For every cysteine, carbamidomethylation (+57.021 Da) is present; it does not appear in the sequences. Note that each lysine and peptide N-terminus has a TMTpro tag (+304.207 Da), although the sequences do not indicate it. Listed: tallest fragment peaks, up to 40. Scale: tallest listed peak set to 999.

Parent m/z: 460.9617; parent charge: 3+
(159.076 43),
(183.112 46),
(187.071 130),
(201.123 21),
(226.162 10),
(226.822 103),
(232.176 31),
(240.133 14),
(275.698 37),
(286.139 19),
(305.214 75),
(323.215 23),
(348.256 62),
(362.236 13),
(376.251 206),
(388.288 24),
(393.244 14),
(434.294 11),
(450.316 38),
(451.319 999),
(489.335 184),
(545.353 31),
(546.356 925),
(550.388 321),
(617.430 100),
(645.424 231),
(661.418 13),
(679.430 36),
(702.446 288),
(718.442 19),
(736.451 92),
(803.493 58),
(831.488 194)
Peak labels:
159.076  internal-GE-CO
187.071  internal-GE
226.162  y_1++
275.698  y_2++
286.139  internal-VGE
305.214  cleaved tag
348.256  a_1
376.251  b_1
434.294  y_1-NH3
451.319  y_1
489.335  b_2
546.356  b_3
550.388  y_2
617.430  a_4
645.424  b_4
661.418  y_3-H2O
679.430  y_3
702.446  b_5
718.442  y_4-H2O
736.451  y_4
803.493  a_6
831.488  b_6
Leading candidate: ALGVGEVK, probability 0.99
Modified residues: only the fixed ones | Molecular formula: C50[13C]14H111N11[15N]4O17 | Monoisotopic mass: 1379.8633 Da | Share of listed intensity explained: 92% | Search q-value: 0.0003 | Residues the ladder does not order: none

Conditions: Peptides were produced with trypsin as the protease. MS/MS acquired on Orbitrap Fusion Lumos.